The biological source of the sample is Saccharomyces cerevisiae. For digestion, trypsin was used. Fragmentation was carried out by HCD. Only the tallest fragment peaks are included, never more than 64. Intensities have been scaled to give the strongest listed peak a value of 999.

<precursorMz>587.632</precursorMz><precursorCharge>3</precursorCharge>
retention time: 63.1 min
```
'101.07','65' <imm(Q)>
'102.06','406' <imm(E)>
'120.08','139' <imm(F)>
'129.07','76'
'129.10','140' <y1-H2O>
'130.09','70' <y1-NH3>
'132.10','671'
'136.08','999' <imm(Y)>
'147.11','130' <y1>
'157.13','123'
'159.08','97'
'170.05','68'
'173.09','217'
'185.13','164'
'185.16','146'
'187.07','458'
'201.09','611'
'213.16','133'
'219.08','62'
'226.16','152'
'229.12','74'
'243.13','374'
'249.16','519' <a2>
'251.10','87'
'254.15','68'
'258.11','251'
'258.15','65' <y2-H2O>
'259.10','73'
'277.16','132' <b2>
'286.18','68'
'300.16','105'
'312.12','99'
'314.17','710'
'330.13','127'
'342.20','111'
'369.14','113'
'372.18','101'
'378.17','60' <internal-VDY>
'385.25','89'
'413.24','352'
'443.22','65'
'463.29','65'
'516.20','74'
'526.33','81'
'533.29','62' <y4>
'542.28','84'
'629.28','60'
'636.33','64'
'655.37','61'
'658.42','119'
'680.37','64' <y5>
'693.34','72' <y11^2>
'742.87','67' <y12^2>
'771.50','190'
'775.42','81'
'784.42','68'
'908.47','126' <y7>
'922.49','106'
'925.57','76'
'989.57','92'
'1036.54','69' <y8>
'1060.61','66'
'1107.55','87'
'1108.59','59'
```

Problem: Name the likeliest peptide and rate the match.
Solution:
  YLVDYAQDLFKEEK: confident

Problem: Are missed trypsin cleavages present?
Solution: Missed after K11; count 1.

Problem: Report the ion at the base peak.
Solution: The ion imm(Y) gives the peak at m/z 136.08; it corresponds to the immonium ion of tyrosine.